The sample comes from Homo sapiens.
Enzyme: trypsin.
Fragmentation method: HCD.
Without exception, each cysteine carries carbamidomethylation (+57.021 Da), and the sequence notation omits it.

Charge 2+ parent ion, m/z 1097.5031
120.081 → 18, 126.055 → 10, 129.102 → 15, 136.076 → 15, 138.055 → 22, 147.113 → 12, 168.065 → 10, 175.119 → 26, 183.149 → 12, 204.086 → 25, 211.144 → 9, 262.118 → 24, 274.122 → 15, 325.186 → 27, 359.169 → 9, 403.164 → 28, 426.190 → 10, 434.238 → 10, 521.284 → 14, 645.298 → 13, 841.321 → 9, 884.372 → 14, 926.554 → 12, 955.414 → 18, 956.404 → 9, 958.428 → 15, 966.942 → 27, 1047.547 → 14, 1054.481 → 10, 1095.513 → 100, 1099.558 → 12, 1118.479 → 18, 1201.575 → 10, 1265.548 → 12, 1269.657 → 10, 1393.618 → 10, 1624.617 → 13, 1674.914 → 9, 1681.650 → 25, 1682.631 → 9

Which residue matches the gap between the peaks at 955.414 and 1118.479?
Taking the difference yields 163.065, in agreement with tyrosine (Y), residue mass 163.063.

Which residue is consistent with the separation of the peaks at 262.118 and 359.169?
With a residue mass of 97.053, proline (P) matches the gap of 97.051.

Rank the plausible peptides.
- FNPLNTNQFYASSM(+15.99)EGTTR | 99%

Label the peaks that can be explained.
y17^2 966.942 | NPL internal 325.186 | y1 175.119 | b2 262.118 | y9 955.414 | y10 1118.479 | imm(F) 120.081 | y17-NH3^2 958.428 | imm(Y) 136.076 | y8 884.372 | y11 1265.548 | y4 434.238 | y10-CH4SO 1054.481 | y12 1393.618 | b3 359.169

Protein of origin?
DNA damage-binding protein 2 (DDB2, Q92466), residues 164 to 182.

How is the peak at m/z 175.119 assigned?
Identity of m/z 175.119: y1 - the last residue (R), charge 1+.